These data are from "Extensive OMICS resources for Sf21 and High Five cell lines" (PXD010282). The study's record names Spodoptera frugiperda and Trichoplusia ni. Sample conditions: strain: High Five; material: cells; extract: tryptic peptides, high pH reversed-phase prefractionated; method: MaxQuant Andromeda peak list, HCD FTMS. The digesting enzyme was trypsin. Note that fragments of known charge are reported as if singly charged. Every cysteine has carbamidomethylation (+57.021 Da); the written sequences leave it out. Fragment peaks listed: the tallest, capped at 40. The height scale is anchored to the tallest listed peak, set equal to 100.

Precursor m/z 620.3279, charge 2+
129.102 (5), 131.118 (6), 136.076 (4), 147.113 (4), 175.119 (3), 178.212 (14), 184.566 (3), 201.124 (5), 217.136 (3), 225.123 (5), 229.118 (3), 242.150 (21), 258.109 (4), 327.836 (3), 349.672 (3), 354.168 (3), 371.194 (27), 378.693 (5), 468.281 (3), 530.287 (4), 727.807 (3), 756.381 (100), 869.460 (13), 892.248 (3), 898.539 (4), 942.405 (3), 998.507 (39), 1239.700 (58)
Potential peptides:
1. LQEIPEFHAR (very high)
Modifications: none
Elemental formula: C56H86N16O16
Precursor error: +0.4 ppm
Bonds covered: 5 of 9
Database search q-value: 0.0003
Organism: Trichoplusia ni
Order taken from the database: L1-Q2, P5-E6, F7-A9
Annotation: y1 (175.119), b2-NH3 (225.123), b2 (242.150), int. QE (258.109), b3-NH3 (354.168), b3 (371.194), y6++ (378.693), y4 (530.287), y6 (756.381), y7 (869.460), y8 (998.507)